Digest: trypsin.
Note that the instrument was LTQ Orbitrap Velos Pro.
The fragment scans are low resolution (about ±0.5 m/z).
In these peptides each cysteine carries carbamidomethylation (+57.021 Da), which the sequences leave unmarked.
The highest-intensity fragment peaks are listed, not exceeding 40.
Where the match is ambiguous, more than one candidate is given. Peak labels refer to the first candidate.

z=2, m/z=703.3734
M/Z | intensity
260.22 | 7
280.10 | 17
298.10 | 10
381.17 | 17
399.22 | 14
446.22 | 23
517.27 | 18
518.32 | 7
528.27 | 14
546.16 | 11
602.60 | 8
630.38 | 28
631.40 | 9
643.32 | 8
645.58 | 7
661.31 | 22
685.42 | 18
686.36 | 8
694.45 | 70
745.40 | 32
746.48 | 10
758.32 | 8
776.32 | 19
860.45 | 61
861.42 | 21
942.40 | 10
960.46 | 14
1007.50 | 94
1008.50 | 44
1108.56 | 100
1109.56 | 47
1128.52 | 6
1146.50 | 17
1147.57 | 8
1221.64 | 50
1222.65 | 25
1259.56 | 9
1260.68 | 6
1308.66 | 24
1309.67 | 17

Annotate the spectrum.
y2 +IK 260.22
y3 +W 446.22
y4 +A 517.27
y5 +L 630.38
y6 +D 745.40
y7 +D 860.45
y8 +F 1007.50
y9 +T 1108.56
y10 +L 1221.64
y11 +S 1308.66
b3 +PSL 298.10
b4 +T 399.22
b5 +F 546.16
b6 +D 661.31
b7 +D 776.32
b9 +LA 960.46
b10 +W 1146.50
b11 +I 1259.56
y10-H2O^2 602.60
b3-H2O 280.10
b4-H2O 381.17
b5-H2O 528.27
b6-H2O 643.32
b7-H2O 758.32
b9-H2O 942.40
b10-H2O 1128.52
precursor-H2O^2 694.45
y5 isotope 631.40
y6 isotope 746.48
y7 isotope 861.42
y8 isotope 1008.50
y9 isotope 1109.56
b10 isotope 1147.57
y10 isotope 1222.65
b11 isotope 1260.68
y11 isotope 1309.67

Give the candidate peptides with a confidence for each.
PSLTFDDLAWIK (confident, 99%)

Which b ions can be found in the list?
b3, b4, b5, b6, b7, b9, b10 and b11.

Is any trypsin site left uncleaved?
Count: 0.

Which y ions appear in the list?
y2, y3, y4, y5, y6, y7, y8, y9, y10 and y11.